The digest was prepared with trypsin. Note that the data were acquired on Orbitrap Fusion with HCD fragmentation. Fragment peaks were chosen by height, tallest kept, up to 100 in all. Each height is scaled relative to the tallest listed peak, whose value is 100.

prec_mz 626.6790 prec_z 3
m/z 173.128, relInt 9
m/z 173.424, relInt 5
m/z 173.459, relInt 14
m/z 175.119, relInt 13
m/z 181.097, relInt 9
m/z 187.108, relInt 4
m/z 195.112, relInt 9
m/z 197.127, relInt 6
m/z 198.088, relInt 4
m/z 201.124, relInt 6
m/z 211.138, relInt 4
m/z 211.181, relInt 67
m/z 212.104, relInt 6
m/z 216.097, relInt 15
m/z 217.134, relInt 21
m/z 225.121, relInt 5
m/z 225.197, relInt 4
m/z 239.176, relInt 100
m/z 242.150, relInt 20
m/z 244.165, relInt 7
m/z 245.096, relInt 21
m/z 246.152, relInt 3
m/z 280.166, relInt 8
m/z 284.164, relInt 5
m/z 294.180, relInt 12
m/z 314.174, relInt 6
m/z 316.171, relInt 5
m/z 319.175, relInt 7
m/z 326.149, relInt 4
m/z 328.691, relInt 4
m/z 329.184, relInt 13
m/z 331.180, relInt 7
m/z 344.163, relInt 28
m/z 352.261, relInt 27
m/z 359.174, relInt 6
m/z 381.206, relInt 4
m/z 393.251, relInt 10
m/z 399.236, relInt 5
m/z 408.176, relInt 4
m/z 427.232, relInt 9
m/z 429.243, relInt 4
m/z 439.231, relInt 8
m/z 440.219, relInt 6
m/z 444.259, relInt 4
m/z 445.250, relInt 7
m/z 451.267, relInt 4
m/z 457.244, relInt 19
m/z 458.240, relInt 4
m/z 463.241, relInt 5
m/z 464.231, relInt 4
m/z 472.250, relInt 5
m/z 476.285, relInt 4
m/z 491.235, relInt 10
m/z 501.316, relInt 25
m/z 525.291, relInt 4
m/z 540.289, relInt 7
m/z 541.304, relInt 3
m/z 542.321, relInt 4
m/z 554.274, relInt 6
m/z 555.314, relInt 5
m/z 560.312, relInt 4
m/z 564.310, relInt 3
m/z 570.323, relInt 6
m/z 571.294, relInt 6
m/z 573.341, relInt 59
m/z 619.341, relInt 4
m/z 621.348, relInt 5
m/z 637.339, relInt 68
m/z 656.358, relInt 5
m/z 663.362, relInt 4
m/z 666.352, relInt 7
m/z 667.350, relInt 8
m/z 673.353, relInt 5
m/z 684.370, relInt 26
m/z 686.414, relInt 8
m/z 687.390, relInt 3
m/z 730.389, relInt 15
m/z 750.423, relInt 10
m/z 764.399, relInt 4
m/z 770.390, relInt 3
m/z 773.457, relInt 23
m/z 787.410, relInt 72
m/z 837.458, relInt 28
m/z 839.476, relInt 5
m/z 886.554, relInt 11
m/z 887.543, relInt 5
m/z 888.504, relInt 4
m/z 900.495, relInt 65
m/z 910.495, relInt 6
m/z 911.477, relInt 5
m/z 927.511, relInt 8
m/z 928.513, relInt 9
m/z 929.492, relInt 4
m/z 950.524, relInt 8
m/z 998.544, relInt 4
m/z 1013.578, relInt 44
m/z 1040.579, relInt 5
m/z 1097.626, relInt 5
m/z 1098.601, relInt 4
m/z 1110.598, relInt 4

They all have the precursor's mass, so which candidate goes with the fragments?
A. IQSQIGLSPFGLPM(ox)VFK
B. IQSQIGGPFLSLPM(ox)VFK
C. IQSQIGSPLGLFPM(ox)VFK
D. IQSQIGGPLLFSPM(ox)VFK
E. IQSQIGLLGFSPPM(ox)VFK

The answer is B, IQSQIGGPFLSLPM(ox)VFK. Matching b and y ions: 11 for A, 15 for B, 10 for C, 12 for D and 10 for E.

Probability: 99%
Annotated peaks: {"197.127": "y3²⁺", "212.104": "internal GGP", "225.121": "b2-NH3", "242.150": "b2", "294.180": "y2", "319.175": "y5²⁺", "329.184": "b3", "344.163": "internal PM(ox)V", "359.174": "internal GGPF", "393.251": "y3", "439.231": "b4-H2O", "440.219": "b4-NH3", "457.244": "b4", "476.285": "y4-CH4SO", "491.235": "internal PM(ox)VF", "540.289": "y4", "570.323": "b5", "573.341": "y5-CH4SO", "637.339": "y5", "666.352": "b7-H2O", "667.350": "b7-NH3", "684.370": "b7", "750.423": "y6", "764.399": "b8-NH3", "773.457": "y7-CH4SO", "837.458": "y7", "910.495": "b9-H2O", "911.477": "b9-NH3", "950.524": "y8", "1097.626": "y9", "1110.598": "b11-H2O"}